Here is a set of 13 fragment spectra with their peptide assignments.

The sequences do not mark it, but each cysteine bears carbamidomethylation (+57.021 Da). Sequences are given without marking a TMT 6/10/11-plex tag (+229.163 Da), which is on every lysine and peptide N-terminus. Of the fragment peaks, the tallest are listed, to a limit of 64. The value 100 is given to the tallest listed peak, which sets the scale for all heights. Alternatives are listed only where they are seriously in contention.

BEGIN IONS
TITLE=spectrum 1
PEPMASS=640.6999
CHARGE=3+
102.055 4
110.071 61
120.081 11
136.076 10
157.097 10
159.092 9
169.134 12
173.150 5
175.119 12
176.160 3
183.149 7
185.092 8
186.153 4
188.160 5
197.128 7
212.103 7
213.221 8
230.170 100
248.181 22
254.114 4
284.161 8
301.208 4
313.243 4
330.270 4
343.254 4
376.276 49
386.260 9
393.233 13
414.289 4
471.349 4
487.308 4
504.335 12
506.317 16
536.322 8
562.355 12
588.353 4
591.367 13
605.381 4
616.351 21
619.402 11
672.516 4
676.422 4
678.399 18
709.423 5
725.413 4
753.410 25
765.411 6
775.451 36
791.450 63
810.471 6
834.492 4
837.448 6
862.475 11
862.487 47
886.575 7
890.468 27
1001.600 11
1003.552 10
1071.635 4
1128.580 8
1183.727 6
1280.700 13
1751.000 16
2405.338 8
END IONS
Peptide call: YLLGDAPVSPSSQK
Match confidence: 99%
Runners-up: nothing close
Formula: C81[13C]8H144N18[15N]2O26; Theoretical neutral mass: 1919.0770 Da; Error: +0.5 ppm; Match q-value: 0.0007; Measured neutral mass: 1919.078 Da; Order not fixed by the main ion series: P7-S9
Ions assigned: 136.076 [immonium Y]; 230.170 [whole tag]; 284.161 [PVS internal]; 376.276 [y1]; 393.233 [b1]; 487.308 [y2-NH3]; 504.335 [y2]; 506.317 [b2]; 591.367 [y3]; 619.402 [b3]; 676.422 [b4]; 678.399 [y4]; 775.451 [y5]; 791.450 [b5]; 834.492 [a6]; 862.487 [b6]

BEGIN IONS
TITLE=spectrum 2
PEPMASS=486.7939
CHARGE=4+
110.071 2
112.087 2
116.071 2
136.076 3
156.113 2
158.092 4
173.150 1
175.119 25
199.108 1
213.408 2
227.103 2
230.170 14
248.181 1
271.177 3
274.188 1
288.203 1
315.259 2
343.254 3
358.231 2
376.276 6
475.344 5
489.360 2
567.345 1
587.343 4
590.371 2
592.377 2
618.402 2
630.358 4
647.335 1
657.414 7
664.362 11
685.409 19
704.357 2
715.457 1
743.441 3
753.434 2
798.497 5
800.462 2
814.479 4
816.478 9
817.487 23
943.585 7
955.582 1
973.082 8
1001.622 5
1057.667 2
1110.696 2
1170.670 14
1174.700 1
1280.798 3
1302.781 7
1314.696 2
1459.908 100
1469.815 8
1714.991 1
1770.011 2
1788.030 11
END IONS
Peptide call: RYDGLKYDVK
Match confidence: 90%
Runners-up: nothing close
Formula: C81[13C]12H149N18[15N]3O23; Theoretical neutral mass: 1943.1449 Da; Error: +0.8 ppm; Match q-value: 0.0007; Measured neutral mass: 1943.146 Da; Order not fixed by the main ion series: R1-D3, G4-L5
Ions assigned: 112.087 [immonium R-NH3]; 136.076 [immonium Y]; 230.170 [whole tag]; 376.276 [y1]; 475.344 [y2]; 590.371 [y3]; 647.335 [b3-NH3]; 664.362 [b3]; 704.357 [b4-NH3]; 753.434 [y4]; 1110.696 [y5]; 1174.700 [b6-NH3]; 1280.798 [y7]; 1469.815 [b8]

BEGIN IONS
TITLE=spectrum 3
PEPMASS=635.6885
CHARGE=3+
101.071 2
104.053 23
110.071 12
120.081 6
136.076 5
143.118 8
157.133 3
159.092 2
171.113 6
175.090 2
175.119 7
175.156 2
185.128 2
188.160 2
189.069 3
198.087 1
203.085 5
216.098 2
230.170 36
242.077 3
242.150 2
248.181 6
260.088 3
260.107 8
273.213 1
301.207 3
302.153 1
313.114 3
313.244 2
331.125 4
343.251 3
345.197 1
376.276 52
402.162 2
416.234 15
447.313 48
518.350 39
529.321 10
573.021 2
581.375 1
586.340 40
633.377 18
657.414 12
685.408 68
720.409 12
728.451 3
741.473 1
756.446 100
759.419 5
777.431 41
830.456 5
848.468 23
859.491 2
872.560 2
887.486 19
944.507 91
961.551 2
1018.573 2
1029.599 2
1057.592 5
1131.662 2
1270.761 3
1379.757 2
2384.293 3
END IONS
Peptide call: ADIGVAMGIAGSDAAK
Match confidence: 99%
Runners-up: nothing close
Formula: C76[13C]8H143N19[15N]2O26S; Theoretical neutral mass: 1904.0443 Da; Error: -0.3 ppm; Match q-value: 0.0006; Measured neutral mass: 1904.044 Da; Order not fixed by the main ion series: none
Ions assigned: 104.053 [immonium M]; 143.118 [IG-CO internal]; 157.133 [IA-CO internal]; 171.113 [IG internal]; 175.090 [AM-CO internal]; 185.128 [IA internal]; 189.069 [MG internal]; 198.087 [AGS-H2O internal]; 203.085 [AM internal]; 216.098 [AGS internal]; 230.170 [whole tag]; 242.077 [GSD-H2O internal]; 242.150 [GIA internal]; 260.088 [GSD internal]; 260.107 [AMG internal]; 273.213 [a1]; 301.207 [b1]; 302.153 [VAM internal]; 331.125 [AGSD internal]; 376.276 [y1]; 416.234 [b2]; 447.313 [y2]; 518.350 [y3]; 529.321 [b3]; 586.340 [b4]; 633.377 [y4]; 657.414 [a5]; 685.408 [b5]; 720.409 [y5]; 728.451 [a6]; 756.446 [b6]; 759.419 [y6-H2O]; 777.431 [y6]; 830.456 [y7-H2O]; 848.468 [y7]; 859.491 [a7]; 887.486 [b7]; 944.507 [b8]; 961.551 [y8]; 1018.573 [y9]; 1029.599 [a9]; 1057.592 [b9]

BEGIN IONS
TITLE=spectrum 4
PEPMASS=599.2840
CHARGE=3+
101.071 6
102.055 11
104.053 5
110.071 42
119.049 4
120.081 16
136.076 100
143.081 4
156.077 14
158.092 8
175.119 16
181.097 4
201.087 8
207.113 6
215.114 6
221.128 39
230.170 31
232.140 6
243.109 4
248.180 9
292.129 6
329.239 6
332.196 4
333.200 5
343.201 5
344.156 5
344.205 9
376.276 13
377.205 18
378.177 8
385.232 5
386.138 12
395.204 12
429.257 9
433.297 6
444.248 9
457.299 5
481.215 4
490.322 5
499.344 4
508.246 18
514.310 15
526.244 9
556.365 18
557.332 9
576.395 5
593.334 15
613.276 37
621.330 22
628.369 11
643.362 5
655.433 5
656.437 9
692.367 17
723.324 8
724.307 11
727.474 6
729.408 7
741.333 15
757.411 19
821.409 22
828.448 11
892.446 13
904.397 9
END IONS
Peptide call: M[+15.9949]MIAEAYQSMYGR
Match confidence: 95%
Runners-up: nothing close
Formula: C74[13C]4H123N18[15N]O23S3; Theoretical neutral mass: 1794.8306 Da; Error: -0.2 ppm; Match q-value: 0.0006; Measured neutral mass: 1794.830 Da; Order not fixed by the main ion series: none
Ions assigned: 101.071 [immonium Q]; 102.055 [immonium E]; 104.053 [immonium M]; 136.076 [immonium Y]; 158.092 [y1-NH3]; 175.119 [y1]; 201.087 [AE internal]; 215.114 [y2-NH3]; 230.170 [whole tag]; 232.140 [y2]; 292.129 [YQ internal]; 377.205 [b1]; 378.177 [y3-NH3]; 395.204 [y3]; 444.248 [b2-CH4SO]; 508.246 [b2]; 526.244 [y4]; 557.332 [b3-CH4SO]; 593.334 [a3]; 613.276 [y5]; 621.330 [b3]; 628.369 [b4-CH4SO]; 692.367 [b4]; 723.324 [y6-H2O]; 724.307 [y6-NH3]; 741.333 [y6]; 757.411 [b5-CH4SO]; 821.409 [b5]; 828.448 [b6-CH4SO]; 892.446 [b6]; 904.397 [y7]

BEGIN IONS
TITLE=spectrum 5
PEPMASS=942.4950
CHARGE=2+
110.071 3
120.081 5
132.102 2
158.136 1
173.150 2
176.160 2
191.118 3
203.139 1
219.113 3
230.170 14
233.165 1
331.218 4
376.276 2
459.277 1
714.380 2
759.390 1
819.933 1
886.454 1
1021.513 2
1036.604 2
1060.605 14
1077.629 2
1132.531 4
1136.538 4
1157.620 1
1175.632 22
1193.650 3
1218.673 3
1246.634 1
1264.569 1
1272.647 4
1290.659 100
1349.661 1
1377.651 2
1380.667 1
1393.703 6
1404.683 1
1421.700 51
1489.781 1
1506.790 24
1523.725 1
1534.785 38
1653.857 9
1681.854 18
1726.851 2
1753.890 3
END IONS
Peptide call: TQEKDDDMLFAL
Match confidence: 99%
Runners-up: nothing close
Formula: C77[13C]8H136N16[15N]2O27S; Theoretical neutral mass: 1882.9752 Da; Error: +0.1 ppm; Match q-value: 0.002; Measured neutral mass: 1882.975 Da; Order not fixed by the main ion series: E3-D5
Ions assigned: 120.081 [immonium F]; 132.102 [y1]; 191.118 [FA-CO internal]; 203.139 [y2]; 219.113 [FA internal]; 230.170 [whole tag]; 331.218 [b1]; 459.277 [b2]; 759.390 [b9-NH3++]; 1060.605 [b5]; 1157.620 [b6-H2O]; 1175.632 [b6]; 1272.647 [b7-H2O]; 1290.659 [b7]; 1393.703 [a8]; 1404.683 [b8-NH3]; 1421.700 [b8]; 1506.790 [a9]; 1534.785 [b9]; 1653.857 [a10]; 1681.854 [b10]

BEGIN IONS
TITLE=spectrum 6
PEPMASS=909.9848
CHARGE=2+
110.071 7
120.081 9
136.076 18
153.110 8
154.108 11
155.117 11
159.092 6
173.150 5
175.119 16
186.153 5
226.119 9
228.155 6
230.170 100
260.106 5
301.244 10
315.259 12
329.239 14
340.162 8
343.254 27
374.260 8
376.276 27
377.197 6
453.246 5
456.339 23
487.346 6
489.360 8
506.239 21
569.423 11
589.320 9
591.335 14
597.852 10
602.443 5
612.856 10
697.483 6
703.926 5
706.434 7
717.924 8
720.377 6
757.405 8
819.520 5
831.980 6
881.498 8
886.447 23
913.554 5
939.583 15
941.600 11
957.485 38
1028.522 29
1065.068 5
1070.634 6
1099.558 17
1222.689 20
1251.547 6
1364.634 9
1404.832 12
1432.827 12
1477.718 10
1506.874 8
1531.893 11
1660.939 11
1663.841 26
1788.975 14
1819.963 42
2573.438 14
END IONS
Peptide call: LLIQESVWDEAMR
Match confidence: 99%
Runners-up: nothing close
Formula: C78[13C]4H132N19[15N]O24S; Theoretical neutral mass: 1817.9549 Da; Error: +0.1 ppm; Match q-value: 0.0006; Measured neutral mass: 1817.955 Da; Order not fixed by the main ion series: E5-S6, V7-D9, A11-M12
Ions assigned: 159.092 [immonium W]; 175.119 [y1]; 230.170 [whole tag]; 315.259 [a1]; 343.254 [b1]; 377.197 [y3]; 456.339 [b2]; 506.239 [y4]; 569.423 [b3]; 697.483 [b4]; 913.554 [b6]

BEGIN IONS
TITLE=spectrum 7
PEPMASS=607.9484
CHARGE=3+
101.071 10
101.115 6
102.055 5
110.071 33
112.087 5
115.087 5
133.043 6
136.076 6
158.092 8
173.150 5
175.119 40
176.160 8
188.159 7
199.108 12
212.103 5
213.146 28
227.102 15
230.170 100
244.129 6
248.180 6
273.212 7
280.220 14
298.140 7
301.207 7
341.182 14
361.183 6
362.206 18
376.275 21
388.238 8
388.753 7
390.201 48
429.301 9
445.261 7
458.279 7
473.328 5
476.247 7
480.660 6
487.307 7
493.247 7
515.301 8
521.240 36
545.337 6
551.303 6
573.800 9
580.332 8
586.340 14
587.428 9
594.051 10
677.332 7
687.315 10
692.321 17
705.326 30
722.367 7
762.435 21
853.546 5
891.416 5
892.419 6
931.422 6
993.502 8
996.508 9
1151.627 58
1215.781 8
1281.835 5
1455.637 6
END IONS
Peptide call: CMPSPEAQSEETAR
Match confidence: 99%
Runners-up: nothing close
Formula: C70[13C]4H121N20[15N]O28S2; Theoretical neutral mass: 1820.8236 Da; Error: -0.1 ppm; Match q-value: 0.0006; Measured neutral mass: 1820.823 Da; Order not fixed by the main ion series: P3-S4, P5-E6, A7-Q8, S9-E10, E11-A13
Ions assigned: 101.071 [immonium Q]; 102.055 [immonium E]; 112.087 [immonium R-NH3]; 133.043 [immonium C(cam)]; 158.092 [y1-NH3]; 175.119 [y1]; 230.170 [whole tag]; 298.140 [PEA internal]; 362.206 [a1]; 390.201 [b1]; 476.247 [y4]; 493.247 [a2]; 521.240 [b2]; 677.332 [a4]; 687.315 [b4-H2O]; 692.321 [y6]; 705.326 [b4]; 891.416 [y8]; 931.422 [b6]

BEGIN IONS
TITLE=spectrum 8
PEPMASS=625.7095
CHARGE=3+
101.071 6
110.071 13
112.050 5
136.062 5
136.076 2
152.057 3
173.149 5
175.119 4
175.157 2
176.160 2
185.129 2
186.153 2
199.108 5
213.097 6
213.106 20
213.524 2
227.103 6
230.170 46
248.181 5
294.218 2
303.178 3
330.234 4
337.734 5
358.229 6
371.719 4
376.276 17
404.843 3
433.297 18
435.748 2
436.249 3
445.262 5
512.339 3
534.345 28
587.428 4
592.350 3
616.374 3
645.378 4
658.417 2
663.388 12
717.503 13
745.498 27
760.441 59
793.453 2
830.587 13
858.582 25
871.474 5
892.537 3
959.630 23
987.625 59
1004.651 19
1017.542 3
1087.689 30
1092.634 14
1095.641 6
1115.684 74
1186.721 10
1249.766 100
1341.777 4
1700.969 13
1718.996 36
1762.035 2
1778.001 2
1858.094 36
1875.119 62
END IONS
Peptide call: KSALEQPETGK
Match confidence: 99%
Runners-up: nothing close
Formula: C74[13C]12H146N17[15N]3O25; Theoretical neutral mass: 1874.1082 Da; Error: -0.8 ppm; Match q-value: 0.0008; Measured neutral mass: 1874.107 Da; Order not fixed by the main ion series: none
Ions assigned: 101.071 [immonium Q]; 230.170 [whole tag]; 294.218 [b1++]; 337.734 [b2++]; 371.719 [y5-H2O++]; 376.276 [y1]; 433.297 [y2]; 435.748 [y6-H2O++]; 436.249 [y6-H2O++ isotope]; 534.345 [y3]; 587.428 [b1]; 645.378 [y4-H2O]; 663.388 [y4]; 717.503 [a3]; 745.498 [b3]; 760.441 [y5]; 830.587 [a4]; 858.582 [b4]; 871.474 [y6-NH3]; 959.630 [a5]; 987.625 [b5]; 1017.542 [y7]; 1087.689 [a6]; 1115.684 [b6]; 1341.777 [b8]; 1875.119 [precursor]

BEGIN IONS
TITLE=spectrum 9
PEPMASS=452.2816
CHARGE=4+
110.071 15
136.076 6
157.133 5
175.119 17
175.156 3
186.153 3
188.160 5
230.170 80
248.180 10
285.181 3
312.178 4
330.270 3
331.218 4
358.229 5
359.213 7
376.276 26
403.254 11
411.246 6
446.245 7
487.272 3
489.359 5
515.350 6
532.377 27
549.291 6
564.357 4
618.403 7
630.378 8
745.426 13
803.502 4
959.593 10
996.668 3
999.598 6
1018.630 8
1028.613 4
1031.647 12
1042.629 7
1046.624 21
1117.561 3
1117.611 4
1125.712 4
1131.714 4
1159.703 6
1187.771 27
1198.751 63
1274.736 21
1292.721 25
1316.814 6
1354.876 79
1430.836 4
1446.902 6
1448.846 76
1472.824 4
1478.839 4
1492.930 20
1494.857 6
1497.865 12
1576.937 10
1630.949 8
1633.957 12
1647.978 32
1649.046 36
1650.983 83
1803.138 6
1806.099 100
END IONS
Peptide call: ESVKGSLDRK
Match confidence: 90%
Runners-up: nothing close
Formula: C70[13C]12H143N18[15N]3O23; Theoretical neutral mass: 1805.0979 Da; Error: -0.4 ppm; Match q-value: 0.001; Measured neutral mass: 1805.097 Da; Order not fixed by the main ion series: V3-G5
Ions assigned: 230.170 [whole tag]; 331.218 [a1]; 359.213 [b1]; 376.276 [y1]; 446.245 [b2]; 515.350 [y2-NH3]; 532.377 [y2]; 630.378 [y3-NH3]; 959.593 [b5]; 1018.630 [a6]; 1028.613 [b6-H2O]; 1046.624 [b6]; 1131.714 [a7]; 1159.703 [b7]; 1274.736 [b8]; 1430.836 [b9]; 1806.099 [precursor]

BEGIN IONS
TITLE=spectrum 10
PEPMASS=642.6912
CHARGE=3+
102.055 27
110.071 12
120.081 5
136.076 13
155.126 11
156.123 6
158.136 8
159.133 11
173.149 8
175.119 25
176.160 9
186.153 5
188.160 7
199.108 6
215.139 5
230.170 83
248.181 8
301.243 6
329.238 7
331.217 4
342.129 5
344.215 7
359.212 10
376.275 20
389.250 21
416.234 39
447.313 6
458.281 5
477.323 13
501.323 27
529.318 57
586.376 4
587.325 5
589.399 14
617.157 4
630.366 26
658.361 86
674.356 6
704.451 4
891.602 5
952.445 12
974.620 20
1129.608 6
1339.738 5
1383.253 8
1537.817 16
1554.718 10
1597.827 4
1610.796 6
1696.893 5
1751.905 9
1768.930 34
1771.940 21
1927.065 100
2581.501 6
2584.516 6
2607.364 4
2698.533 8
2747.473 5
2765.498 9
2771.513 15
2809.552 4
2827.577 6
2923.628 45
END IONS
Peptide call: VEESYDLKDTLR
Match confidence: 90%
Runners-up: nothing close
Formula: C79[13C]8H142N18[15N]2O28; Theoretical neutral mass: 1925.0512 Da; Error: +0.3 ppm; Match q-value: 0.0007; Measured neutral mass: 1925.052 Da; Order not fixed by the main ion series: Y5-D6, L7-D9, T10-L11
Ions assigned: 102.055 [immonium E]; 136.076 [immonium Y]; 175.119 [y1]; 230.170 [whole tag]; 301.243 [a1]; 329.238 [b1]; 389.250 [y3]; 458.281 [b2]; 587.325 [b3]; 674.356 [b4]; 952.445 [b6]; 974.620 [y6]; 1339.738 [y9]; 1537.817 [b9]; 1597.827 [y11]

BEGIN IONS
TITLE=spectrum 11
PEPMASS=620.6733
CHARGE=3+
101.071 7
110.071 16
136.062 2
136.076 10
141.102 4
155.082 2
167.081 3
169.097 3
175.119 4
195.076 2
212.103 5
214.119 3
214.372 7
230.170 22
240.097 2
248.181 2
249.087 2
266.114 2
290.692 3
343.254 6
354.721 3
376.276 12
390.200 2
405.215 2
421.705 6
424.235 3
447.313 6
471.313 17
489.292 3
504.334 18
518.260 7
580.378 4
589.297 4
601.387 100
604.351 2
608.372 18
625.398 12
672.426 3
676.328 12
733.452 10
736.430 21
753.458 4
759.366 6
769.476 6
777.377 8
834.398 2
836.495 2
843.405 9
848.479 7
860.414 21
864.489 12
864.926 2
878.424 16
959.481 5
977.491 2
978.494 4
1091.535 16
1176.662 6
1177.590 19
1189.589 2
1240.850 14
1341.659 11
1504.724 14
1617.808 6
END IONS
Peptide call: CQASTTVNPAPGAK
Match confidence: 99%
Runners-up: nothing close
Formula: C73[13C]8H136N20[15N]2O25S; Theoretical neutral mass: 1858.9977 Da; Error: +0.2 ppm; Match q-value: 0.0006; Measured neutral mass: 1858.998 Da; Order not fixed by the main ion series: none
Ions assigned: 101.071 [immonium Q]; 141.102 [PA-CO internal]; 155.082 [PG internal]; 169.097 [PA internal]; 212.103 [NP internal]; 214.119 [VN internal]; 230.170 [whole tag]; 376.276 [y1]; 390.200 [b1]; 447.313 [y2]; 504.334 [y3]; 518.260 [b2]; 589.297 [b3]; 601.387 [y4]; 672.426 [y5]; 676.328 [b4]; 759.366 [b5-H2O]; 769.476 [y6]; 777.377 [b5]; 860.414 [b6-H2O]; 878.424 [b6]; 959.481 [b7-H2O]; 977.491 [b7]; 1091.535 [b8]

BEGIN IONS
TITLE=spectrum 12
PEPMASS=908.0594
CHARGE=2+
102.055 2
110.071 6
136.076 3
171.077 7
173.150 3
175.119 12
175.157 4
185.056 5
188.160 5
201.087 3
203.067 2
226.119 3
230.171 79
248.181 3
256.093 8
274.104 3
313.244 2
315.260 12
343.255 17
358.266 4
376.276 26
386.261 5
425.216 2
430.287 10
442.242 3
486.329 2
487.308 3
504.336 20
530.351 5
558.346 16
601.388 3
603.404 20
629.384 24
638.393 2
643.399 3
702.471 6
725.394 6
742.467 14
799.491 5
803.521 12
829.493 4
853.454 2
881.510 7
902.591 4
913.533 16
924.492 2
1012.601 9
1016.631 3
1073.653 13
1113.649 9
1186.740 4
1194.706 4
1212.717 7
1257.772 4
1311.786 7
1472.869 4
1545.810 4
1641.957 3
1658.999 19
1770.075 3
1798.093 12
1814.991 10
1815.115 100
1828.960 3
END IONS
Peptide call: LSQALGNVTVVQK
Match confidence: 99%
Runners-up: nothing close
Formula: C75[13C]8H145N19[15N]2O23; Theoretical neutral mass: 1814.1031 Da; Error: +0.6 ppm; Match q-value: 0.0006; Measured neutral mass: 1814.104 Da; Order not fixed by the main ion series: none
Ions assigned: 230.171 [whole tag]; 315.260 [a1]; 343.255 [b1]; 358.266 [y1-H2O]; 376.276 [y1]; 430.287 [b2]; 487.308 [y2-NH3]; 504.336 [y2]; 530.351 [a3]; 558.346 [b3]; 601.388 [a4]; 603.404 [y3]; 629.384 [b4]; 702.471 [y4]; 742.467 [b5]; 799.491 [b6]; 803.521 [y5]; 902.591 [y6]; 913.533 [b7]; 1012.601 [b8]; 1016.631 [y7]; 1073.653 [y8]; 1113.649 [b9]; 1186.740 [y9]; 1194.706 [b10-H2O]; 1212.717 [b10]; 1257.772 [y10]; 1311.786 [b11]; 1472.869 [y12]; 1815.115 [precursor]

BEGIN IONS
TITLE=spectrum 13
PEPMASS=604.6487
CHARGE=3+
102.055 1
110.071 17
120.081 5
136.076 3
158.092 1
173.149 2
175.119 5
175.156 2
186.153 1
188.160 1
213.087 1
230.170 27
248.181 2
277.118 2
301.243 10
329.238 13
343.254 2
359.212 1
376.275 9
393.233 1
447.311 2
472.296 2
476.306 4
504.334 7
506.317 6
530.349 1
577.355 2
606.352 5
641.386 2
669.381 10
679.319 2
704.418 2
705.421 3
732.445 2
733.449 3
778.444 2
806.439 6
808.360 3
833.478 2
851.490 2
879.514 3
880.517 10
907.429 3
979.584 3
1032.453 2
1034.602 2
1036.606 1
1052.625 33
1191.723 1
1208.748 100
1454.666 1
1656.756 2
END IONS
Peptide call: IYYHVVETGSMGAR
Match confidence: 99%
Runners-up: nothing close
Formula: C78[13C]4H127N20[15N]O23S; Theoretical neutral mass: 1810.9239 Da; Error: +0.2 ppm; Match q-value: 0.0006; Measured neutral mass: 1810.924 Da; Order not fixed by the main ion series: T8-A13
Ions assigned: 102.055 [immonium E]; 110.071 [immonium H]; 136.076 [immonium Y]; 158.092 [y1-NH3]; 175.119 [y1]; 230.170 [whole tag]; 343.254 [b1]; 506.317 [b2]; 641.386 [a3]; 669.381 [b3]; 679.319 [y7]; 778.444 [a4]; 806.439 [b4]; 808.360 [y8]; 907.429 [y9]

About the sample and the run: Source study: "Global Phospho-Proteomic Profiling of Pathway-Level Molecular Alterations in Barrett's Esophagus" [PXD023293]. In terms of species, the sample is from Homo sapiens. Digested with trypsin. The peptides were measured on Q Exactive HF-X. These are deconvoluted peaks, so an ion of higher charge, the precursor included, can appear at its 1+ m/z.